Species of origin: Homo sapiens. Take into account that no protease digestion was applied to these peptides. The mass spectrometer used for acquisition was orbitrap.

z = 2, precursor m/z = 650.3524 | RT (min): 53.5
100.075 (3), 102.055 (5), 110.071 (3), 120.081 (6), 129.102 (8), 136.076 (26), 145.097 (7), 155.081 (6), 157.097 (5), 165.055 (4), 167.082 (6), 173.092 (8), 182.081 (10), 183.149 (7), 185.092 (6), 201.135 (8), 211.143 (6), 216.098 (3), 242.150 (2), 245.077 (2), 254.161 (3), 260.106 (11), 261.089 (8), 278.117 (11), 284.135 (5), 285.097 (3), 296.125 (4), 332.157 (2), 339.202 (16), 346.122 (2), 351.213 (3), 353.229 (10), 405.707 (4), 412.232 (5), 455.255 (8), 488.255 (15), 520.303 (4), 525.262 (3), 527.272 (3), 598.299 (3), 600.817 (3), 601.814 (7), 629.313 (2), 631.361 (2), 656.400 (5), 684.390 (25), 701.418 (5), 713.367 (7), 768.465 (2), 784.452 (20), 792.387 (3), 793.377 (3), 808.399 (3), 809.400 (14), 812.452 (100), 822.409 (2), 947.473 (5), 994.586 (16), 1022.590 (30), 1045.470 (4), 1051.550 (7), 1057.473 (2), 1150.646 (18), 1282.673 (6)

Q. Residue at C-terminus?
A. Methionine, M.

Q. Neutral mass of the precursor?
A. In daltons, 1298.690, from (m/z − 1.00728) × 2.

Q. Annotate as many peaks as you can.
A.
110.071  immonium H
183.149  int(PL-CO)
211.143  int(PL)
242.150  int(LQ)
254.161  int(PR)
260.106  y2-H2O
261.089  y2-NH3
278.117  y2
339.202  int(QPL)
351.213  int(PRP)
353.229  b3
455.255  b8++
488.255  y4
600.817  y10++
656.400  a6
684.390  b6
784.452  a7
812.452  b7
947.473  y8
1022.590  b9
1150.646  b10

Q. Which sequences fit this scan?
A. VPRPPHQPLQM
Confidence: high

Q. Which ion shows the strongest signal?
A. The peak at m/z 812.452 comes from b7, that is, the first 7 residues (VPRPPHQ), charge 1+.

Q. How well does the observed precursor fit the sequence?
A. Calculated m/z 650.3532 implies an error of -1.2 ppm.

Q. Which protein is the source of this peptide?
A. ETS translocation variant 5 (ETV5, P41161), residues 193 to 203.

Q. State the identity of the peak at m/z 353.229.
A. You are looking at b3 at m/z 353.229, which corresponds to the first 3 residues (VPR), charge 1+.